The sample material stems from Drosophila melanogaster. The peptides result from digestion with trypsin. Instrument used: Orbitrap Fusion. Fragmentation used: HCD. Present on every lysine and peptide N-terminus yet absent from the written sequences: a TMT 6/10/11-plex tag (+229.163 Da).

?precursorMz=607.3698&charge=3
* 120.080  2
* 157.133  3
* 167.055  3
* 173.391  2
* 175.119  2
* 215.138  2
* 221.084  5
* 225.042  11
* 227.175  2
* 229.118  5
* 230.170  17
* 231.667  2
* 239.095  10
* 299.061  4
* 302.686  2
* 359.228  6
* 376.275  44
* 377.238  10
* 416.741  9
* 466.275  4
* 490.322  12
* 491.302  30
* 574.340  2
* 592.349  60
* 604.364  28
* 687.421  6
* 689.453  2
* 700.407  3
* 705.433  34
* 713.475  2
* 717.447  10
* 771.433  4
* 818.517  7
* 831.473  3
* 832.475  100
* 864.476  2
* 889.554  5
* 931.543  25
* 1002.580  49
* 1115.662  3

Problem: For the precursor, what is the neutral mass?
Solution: M = (m/z − 1.00728) × 3 = 1819.088 Da.

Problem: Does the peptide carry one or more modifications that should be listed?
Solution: No, there is none to report.

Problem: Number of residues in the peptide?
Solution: Its length is 12 residues.

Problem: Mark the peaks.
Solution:
376.275 → y1+
491.302 → y2+
592.349 → y3+
705.433 → y4+
818.517 → y5+
889.554 → y6+
377.238 → b1+
490.322 → b2+
604.364 → b3+
717.447 → b4+
832.475 → b5+
931.543 → b6+
1002.580 → b7+
1115.662 → b8+
574.340 → y3-H2O+
687.421 → y4-H2O+
689.453 → a4+
215.138 → internal LT
227.175 → internal IL
229.118 → internal LD
120.080 → Imm-F
230.170 → tag ion

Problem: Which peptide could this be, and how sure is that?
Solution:
1. FINLDVAILTDK | 0.99

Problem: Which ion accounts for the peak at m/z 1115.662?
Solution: What appears at m/z 1115.662 is b8+, namely the first 8 residues (FINLDVAI), charge 1+.

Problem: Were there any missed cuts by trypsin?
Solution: None were missed.

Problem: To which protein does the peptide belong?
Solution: GH08677p (nmd, Q9VL02), residues 160 to 171.